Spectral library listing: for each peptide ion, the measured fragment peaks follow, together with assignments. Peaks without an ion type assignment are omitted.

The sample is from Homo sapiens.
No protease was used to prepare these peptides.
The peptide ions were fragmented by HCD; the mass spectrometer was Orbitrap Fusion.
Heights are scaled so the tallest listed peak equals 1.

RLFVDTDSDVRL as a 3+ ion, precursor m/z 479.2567
[112.087 0.06] <immonium R-NH3>
[120.081 0.12] <immonium F>
[132.102 0.21] <y1>
[189.087 0.07] <internal-DT-CO>
[199.071 0.11] <internal-DT-H2O>
[215.103 0.06] <internal-VD>
[217.082 0.10] <internal-DT>
[242.198 0.07] <a2>
[253.166 0.06] <b2-NH3>
[270.193 0.17] <b2>
[271.177 0.09] <y2-NH3>
[288.203 0.12] <y2>
[295.169 0.10] <y5^2>
[366.706 0.07] <b6^2>
[387.272 0.88] <y3>
[389.266 0.24] <a3>
[394.201 0.08] <y7-H2O^2>
[403.206 0.09] <y7^2>
[415.214 0.10] <b7-H2O^2>
[417.261 0.65] <b3>
[473.253 0.69] <prec-H2O^3>
[488.334 0.31] <a4>
[502.299 0.39] <y4>
[516.329 0.58] <b4>
[589.331 0.79] <y5>
[614.331 0.06] <b5-NH3>
[631.356 1.00] <b5>
[686.346 0.10] <y6-H2O>
[704.356 0.45] <y6>
[714.393 0.10] <b6-H2O>
[732.403 0.18] <b6>
[787.393 0.08] <y7-H2O>
[805.404 0.16] <y7>
[847.429 0.24] <b7>
[902.420 0.08] <y8-H2O>
[920.430 0.07] <y8>
Confidence: 99%

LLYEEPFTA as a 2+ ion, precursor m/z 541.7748
[84.044 0.06] <immonium E-H2O>
[86.096 1.00] <immonium L/I>
[90.055 0.08] <y1>
[120.081 0.73] <immonium F>
[136.076 0.26] <immonium Y>
[173.092 0.05] <y2-H2O>
[191.103 0.23] <y2>
[199.181 0.37] <a2>
[217.134 0.08] <internal-PF-CO>
[227.176 0.31] <b2>
[245.129 0.07] <internal-PF>
[259.093 0.04] <internal-EE>
[265.119 0.04] <internal-YE-CO>
[293.114 0.06] <internal-YE>
[417.214 0.05] <y4-H2O>
[422.156 0.05] <internal-YEE>
[435.224 0.08] <y4>
[648.324 0.05] <b5>
Confidence: 99%

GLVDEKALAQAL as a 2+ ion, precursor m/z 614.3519
[86.096 0.62] <immonium L/I>
[101.071 0.19] <immonium Q>
[132.102 0.46] <y1>
[143.118 0.77] <a2>
[171.113 0.49] <b2>
[185.129 0.12] <y2-H2O>
[200.103 0.27] <internal-AQ>
[203.139 0.68] <y2>
[215.103 0.08] <internal-VD>
[270.181 0.24] <b3>
[271.140 0.09] <internal-AQA>
[313.188 0.17] <y3-H2O>
[331.198 0.23] <y3>
[344.146 0.07] <internal-VDE>
[384.225 0.06] <y4-H2O>
[384.261 0.07] <internal-KALA>
[385.209 0.14] <b4>
[402.235 0.35] <y4>
[444.209 0.14] <internal-DEKA>
[513.286 0.34] <b10^2>
[514.252 0.13] <b5>
[529.299 0.14] <y10^2>
[540.296 0.07] <b11-NH3^2>
[548.805 1.00] <b11^2>
[605.349 0.11] <prec-H2O^2>
[605.844 0.14] <prec-NH3^2>
[642.348 0.10] <b6>
[713.384 0.26] <b7>
[714.453 0.11] <y7>
[826.468 0.86] <b8>
[843.494 0.13] <y8>
[897.504 0.60] <b9>
[958.521 0.53] <y9>
[1025.563 0.69] <b10>
[1057.589 0.19] <y10>
[1096.599 0.15] <b11>
Confidence: 99%

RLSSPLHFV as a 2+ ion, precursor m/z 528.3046
[86.096 0.20] <immonium L/I>
[110.071 1.00] <immonium H>
[112.087 0.02] <immonium R-NH3>
[120.081 0.25] <immonium F>
[173.129 0.03] <internal-LS-CO>
[201.124 0.02] <internal-LS>
[257.140 0.04] <internal-HF-CO>
[265.155 0.08] <y2>
[271.159 0.01] <b5^2>
[285.135 0.04] <internal-HF>
[396.230 0.32] <b7^2>
[402.214 0.06] <y3>
[416.263 0.03] <a4>
[426.247 0.03] <b4-H2O>
[427.230 0.02] <b4-NH3>
[444.257 0.10] <b4>
[469.764 0.11] <b8^2>
[519.299 0.02] <prec-H2O^2>
[541.311 0.05] <b5>
[626.399 0.57] <a6>
[637.367 0.02] <b6-NH3>
[654.394 0.73] <b6>
[763.457 0.06] <a7>
[791.452 0.14] <b7>
Confidence: 99%